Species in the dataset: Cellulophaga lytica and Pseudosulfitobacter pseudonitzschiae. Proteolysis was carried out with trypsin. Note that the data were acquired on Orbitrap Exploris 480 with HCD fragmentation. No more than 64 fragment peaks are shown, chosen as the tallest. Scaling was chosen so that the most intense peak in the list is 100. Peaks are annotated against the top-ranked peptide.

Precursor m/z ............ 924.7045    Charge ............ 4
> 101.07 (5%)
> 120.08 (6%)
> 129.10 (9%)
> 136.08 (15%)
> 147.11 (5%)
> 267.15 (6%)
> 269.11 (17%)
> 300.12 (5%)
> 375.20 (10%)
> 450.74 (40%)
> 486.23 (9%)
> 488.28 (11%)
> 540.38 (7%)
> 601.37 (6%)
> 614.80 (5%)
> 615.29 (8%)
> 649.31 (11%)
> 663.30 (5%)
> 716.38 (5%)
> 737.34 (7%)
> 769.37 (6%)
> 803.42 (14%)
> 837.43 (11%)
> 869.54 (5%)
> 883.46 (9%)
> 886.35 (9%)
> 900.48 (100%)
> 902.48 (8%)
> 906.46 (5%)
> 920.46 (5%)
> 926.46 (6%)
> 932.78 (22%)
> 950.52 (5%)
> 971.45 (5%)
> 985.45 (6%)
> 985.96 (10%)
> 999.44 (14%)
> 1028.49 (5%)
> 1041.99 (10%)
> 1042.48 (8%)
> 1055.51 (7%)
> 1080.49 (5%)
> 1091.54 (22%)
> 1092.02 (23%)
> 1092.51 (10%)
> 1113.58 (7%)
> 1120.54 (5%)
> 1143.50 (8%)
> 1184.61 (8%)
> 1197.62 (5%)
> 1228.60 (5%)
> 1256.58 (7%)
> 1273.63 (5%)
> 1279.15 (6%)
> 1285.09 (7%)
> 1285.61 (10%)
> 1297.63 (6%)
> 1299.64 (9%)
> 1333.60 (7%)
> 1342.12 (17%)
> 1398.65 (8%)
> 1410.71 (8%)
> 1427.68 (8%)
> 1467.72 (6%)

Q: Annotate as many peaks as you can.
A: 101.07 Q immonium, 120.08 F immonium, 129.10 y1-H2O+, 136.08 Y immonium, 147.11 y1+, 300.12 int. PSD, 375.20 y3+, 450.74 y8++, 488.28 y4+, 601.37 y5+, 663.30 b12-H2O++, 716.38 y6+, 737.34 b13-NH3++, 803.42 y7+, 883.46 y8-NH3+, 886.35 b7+, 900.48 y8+, 920.46 p-NH3++++, 932.78 b25+++, 971.45 a8+, 985.45 b17++, 985.96 b17++ iso1, 999.44 b8+, 1041.99 b18++, 1091.54 b19++, 1143.50 b10+, 1256.58 b11+, 1285.09 b23++, 1333.60 b24-NH3++, 1342.12 b24++, 1398.65 b25++

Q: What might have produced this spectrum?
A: {"YNNHGNWISGISFIDNHLVGSQDNLPSDILNNK": "very high"}

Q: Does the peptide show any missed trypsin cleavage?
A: There are none.